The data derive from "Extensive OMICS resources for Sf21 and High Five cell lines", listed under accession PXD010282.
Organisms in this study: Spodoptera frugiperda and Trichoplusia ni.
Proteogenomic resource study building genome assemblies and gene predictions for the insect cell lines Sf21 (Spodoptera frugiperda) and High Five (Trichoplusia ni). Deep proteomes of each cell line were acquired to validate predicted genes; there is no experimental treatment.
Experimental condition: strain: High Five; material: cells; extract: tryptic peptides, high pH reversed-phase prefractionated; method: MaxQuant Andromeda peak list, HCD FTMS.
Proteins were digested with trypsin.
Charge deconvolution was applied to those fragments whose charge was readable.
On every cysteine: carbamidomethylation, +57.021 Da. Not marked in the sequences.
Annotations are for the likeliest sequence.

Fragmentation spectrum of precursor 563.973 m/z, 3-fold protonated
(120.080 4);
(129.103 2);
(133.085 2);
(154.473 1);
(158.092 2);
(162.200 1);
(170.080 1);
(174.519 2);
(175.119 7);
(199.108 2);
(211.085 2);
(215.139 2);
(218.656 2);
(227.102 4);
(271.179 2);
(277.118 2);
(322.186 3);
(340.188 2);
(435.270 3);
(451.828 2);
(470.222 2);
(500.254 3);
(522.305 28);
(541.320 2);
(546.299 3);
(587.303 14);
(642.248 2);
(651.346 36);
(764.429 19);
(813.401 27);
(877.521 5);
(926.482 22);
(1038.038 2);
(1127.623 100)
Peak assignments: 120.080 -> Imm-F, 158.092 -> y_1-NH3, 175.119 -> y_1, 215.139 -> int(LT), 227.102 -> b_2-NH3, 322.186 -> y_2, 340.188 -> b_3-NH3, 435.270 -> y_3, 522.305 -> y_4, 587.303 -> b_5, 651.346 -> y_5, 764.429 -> y_6, 813.401 -> b_7, 877.521 -> y_7, 926.482 -> b_8
Peptide call: KDLTEPELLESLFR (confidence 0.99)
PTMs: none
Theoretical neutral mass: 1688.8985 Da
Intensity explained: 57%
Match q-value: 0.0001
Observed mass: 1688.897 Da
Order not shown by the fragments: K1-E5, P6-E7